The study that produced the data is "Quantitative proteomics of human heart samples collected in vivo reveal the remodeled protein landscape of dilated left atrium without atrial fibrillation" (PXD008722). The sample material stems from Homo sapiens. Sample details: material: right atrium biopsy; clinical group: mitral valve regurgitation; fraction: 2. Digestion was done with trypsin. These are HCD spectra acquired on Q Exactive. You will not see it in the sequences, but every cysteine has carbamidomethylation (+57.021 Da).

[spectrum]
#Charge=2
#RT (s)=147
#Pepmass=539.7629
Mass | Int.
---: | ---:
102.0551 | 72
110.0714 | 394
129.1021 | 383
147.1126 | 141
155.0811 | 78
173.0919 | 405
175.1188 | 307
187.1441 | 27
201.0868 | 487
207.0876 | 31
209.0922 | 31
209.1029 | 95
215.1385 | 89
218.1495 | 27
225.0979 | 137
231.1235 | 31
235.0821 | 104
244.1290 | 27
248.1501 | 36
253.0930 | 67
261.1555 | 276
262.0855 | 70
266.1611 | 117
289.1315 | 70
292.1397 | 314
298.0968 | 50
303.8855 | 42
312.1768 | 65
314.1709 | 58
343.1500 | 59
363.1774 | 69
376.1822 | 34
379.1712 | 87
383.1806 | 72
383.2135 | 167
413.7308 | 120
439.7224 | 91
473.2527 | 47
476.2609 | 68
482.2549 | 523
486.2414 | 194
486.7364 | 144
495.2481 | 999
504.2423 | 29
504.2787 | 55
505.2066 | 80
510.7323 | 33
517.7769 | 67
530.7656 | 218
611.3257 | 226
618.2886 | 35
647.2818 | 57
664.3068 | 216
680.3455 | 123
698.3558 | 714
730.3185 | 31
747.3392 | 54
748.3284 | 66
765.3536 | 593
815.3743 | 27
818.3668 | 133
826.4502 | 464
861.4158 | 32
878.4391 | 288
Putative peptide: AEITCKDNK (confidence 99%)
Elemental formula: C43H75N13O17S | Precursor mass error: -1.1 ppm | Protein's organism: Homo sapiens | Precursor neutral mass: 1077.511 Da | Residues whose order the peaks leave open: none
Peak labels: imm. E (102.0551), y1-H2O (129.1021), y1 (147.1126), a2 (173.0919), int(IT-CO) (187.1441), b2 (201.0868), int(IT) (215.1385), y2-NH3 (244.1290), y2 (261.1555), int(TC) (262.0855), int(CK) (289.1315), b3 (314.1709), y3 (376.1822), y6 2+ (383.1806), y7 2+ (439.7224), y8 2+ (504.2423), y4 (504.2787), int(TCKD) (505.2066), y5-NH3 (647.2818), y5 (664.3068), y6-H2O (747.3392), y6-NH3 (748.3284), y6 (765.3536), b7 (818.3668), y7-NH3 (861.4158), y7 (878.4391)